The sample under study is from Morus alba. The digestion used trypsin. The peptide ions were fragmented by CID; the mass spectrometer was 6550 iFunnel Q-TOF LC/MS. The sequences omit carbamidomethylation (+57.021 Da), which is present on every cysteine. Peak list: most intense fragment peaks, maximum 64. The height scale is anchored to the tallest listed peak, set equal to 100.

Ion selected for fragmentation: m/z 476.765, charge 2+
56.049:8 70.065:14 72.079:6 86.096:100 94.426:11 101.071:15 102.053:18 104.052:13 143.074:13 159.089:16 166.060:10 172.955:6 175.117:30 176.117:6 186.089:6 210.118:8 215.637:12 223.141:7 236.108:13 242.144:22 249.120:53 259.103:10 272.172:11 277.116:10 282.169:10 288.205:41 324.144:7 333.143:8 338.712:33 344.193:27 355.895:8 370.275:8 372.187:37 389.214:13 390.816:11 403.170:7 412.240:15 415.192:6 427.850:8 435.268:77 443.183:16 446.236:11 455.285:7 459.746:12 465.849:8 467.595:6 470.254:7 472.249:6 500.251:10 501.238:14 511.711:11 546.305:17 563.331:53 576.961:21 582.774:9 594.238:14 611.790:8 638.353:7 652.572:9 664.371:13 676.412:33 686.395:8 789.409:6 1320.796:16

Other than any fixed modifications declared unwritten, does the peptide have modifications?
Nope.

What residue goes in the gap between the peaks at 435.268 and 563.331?
The separation is 128.063, consistent with glutamine (Q) at residue mass 128.059.

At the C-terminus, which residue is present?
Arginine (R).

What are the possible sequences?
EFLQFLR (prob. 0.99)

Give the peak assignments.
86.096 imm. L/I; 101.071 imm. Q; 175.117 y1; 249.120 a2; 259.103 b2-H2O; 277.116 b2; 282.169 y4^2+; 288.205 y2; 338.712 y5^2+; 372.187 b3-H2O; 389.214 internal-FLQ; 412.240 y6^2+; 435.268 y3; 500.251 b4-H2O; 501.238 b4-NH3; 546.305 y4-NH3; 563.331 y4; 676.412 y5

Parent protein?
acetylornithine transaminase (L484_016256, W9R2Z0, Morus notabilis), residues 249 to 255.

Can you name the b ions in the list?
b2.